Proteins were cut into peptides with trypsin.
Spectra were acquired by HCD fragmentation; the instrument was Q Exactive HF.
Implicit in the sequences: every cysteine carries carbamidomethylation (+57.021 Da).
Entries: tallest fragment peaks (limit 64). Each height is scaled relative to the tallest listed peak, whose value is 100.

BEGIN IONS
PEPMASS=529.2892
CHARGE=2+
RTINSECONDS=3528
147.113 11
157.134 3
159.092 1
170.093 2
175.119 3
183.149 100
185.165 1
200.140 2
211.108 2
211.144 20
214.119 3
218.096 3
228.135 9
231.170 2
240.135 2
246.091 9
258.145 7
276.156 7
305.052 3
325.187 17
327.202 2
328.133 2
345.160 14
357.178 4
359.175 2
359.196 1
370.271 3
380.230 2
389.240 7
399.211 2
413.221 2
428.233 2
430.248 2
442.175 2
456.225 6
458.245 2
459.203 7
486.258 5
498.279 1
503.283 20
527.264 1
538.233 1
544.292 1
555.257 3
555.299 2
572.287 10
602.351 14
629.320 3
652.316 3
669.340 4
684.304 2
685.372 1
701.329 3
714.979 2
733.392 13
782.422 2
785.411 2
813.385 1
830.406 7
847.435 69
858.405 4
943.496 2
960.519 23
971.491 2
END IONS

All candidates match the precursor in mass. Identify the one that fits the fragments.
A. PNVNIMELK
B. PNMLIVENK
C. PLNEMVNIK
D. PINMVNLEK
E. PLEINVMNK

Selected: D, PINMVNLEK.

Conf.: confident, 99%
Ion assignments: 183.149 (a2), 847.435 (y7), 960.519 (y8), 211.144 (b2), 503.283 (y4), 325.187 (b3), 602.351 (y5), 345.160 (int NMV), 733.392 (y6), 147.113 (y1), 246.091 (int NM), 228.135 (int IN), 830.406 (y7-NH3), 389.240 (y3), 459.203 (int NMVN), 276.156 (y2), 258.145 (y2-H2O), 456.225 (b4), 486.258 (y4-NH3), 669.340 (b6), 357.178 (int NLE), 214.119 (int VN), 652.316 (b6-NH3), 218.096 (int NM-CO), 200.140 (int IN-CO), 359.175 (int INM), 555.299 (b5), 943.496 (y8-NH3), 458.245 (int INMV), 782.422 (b7), 428.233 (a4), 327.202 (int VNL)